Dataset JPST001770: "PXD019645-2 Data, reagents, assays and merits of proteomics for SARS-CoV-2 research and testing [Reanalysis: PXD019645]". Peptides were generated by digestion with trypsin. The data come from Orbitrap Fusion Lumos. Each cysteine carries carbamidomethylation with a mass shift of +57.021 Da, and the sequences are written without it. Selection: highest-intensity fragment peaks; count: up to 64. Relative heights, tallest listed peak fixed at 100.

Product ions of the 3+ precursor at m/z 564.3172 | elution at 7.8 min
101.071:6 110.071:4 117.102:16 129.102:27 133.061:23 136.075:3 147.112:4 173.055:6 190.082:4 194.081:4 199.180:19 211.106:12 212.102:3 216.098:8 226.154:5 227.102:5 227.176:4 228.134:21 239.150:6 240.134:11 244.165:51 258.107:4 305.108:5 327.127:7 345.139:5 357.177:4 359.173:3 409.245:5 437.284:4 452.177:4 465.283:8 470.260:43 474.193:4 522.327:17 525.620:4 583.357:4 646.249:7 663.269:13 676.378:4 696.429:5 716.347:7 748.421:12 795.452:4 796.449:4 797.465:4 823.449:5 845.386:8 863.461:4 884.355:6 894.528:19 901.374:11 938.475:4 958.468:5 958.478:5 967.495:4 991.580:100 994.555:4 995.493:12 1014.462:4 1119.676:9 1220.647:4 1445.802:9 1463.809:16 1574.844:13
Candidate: VQESQKPPTLIPEPK
Estimated probability: 0.99
Runners-up: none
Modifications: none | Chemical formula: C76H127N19O24 | Calculated mass: 1689.9301 Da | Mass error: -0.2 ppm | Matched intensity: 63% | Cleavages seen: 9 of 14 | Neutral mass: 1689.930 Da | Stretches of unproven order: V1-Q2, S4-Q5, P8-T9, P12-E13
Peak labels:
101.071  Q immonium
129.102  y1-18
147.112  y1
199.180  internal-LI-28
211.106  b2-17
216.098  internal-SQ
226.154  y2-18
227.102  internal-PE
227.176  internal-LI
228.134  b2
244.165  y2
258.107  internal-QE
327.127  internal-QES-18
345.139  internal-QES
357.177  b3
409.245  internal-PPTL
470.260  y4
522.327  internal-PPTLI
696.429  y6
894.528  y8
991.580  y9
1119.676  y10
1445.802  y13-18
1463.809  y13
1574.844  y14-17